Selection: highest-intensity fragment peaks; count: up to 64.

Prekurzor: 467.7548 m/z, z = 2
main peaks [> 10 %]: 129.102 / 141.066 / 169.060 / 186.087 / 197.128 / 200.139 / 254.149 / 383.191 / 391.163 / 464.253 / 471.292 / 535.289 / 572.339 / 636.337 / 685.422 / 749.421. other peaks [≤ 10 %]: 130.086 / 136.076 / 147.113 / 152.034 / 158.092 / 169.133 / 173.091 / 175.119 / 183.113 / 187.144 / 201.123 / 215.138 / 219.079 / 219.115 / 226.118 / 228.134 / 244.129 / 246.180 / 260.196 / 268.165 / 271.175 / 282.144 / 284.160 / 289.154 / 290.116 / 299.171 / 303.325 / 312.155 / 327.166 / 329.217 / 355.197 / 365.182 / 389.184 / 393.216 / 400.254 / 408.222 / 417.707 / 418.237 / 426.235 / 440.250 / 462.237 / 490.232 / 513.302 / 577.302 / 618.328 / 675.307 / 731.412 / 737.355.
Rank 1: ANITAAM[+15.9949]VK - 0.99
Modified residues: oxidation on M7 | Explained intensity: 81% | Bond coverage: 7 of 8 | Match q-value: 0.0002 | Protein match: Elongation factor Ts (tsf, B9L8B2) | Location: 2-10 | Observed mass: 933.495 Da | Order not fixed by the main ion series: A1-N2
Peak identities:
ion	m/z
y1-H2O	129.102
y1-NH3	130.086
y1	147.113
a2	158.092
b2-NH3	169.060
internal TA	173.091
b2	186.087
internal IT-CO	187.144
internal IT-H2O	197.128
internal NI-CO	200.139
internal IT	215.138
internal AM[+15.9949]	219.079
internal TAA-H2O	226.118
internal NI	228.134
internal TAA	244.129
y2	246.180
a3	271.175
b3-NH3	282.144
internal AAM[+15.9949]	290.116
b3	299.171
y3-CH4SO	329.217
b4-NH3	383.191
internal AAM[+15.9949]V	389.184
internal TAAM[+15.9949]	391.163
y3	393.216
y4-CH4SO	400.254
y4	464.253
y5-CH4SO	471.292
y5	535.289
y6-CH4SO	572.339
y6-H2O	618.328
y6	636.337
y7-CH4SO	685.422
y7-H2O	731.412
y7	749.421

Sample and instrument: The sample under study is from Nautilia sp. PV-1. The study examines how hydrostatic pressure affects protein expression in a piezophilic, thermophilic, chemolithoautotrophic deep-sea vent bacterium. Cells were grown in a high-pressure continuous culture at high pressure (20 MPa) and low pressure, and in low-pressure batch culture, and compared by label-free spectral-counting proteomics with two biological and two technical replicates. Cells lysed in Laemmli buffer with sonication and urea, SDS-PAGE gel bands trypsin-digested, peptides desalted on a precolumn and separated on a 75 µm nano column; label-free spectral counting on Q Exactive HF with nanoelectrospray. Sample conditions: strain: PV-1; material: cells; genome: NZ_CP026530. The proteins underwent trypsin digestion. Acquired on Q Exactive HF.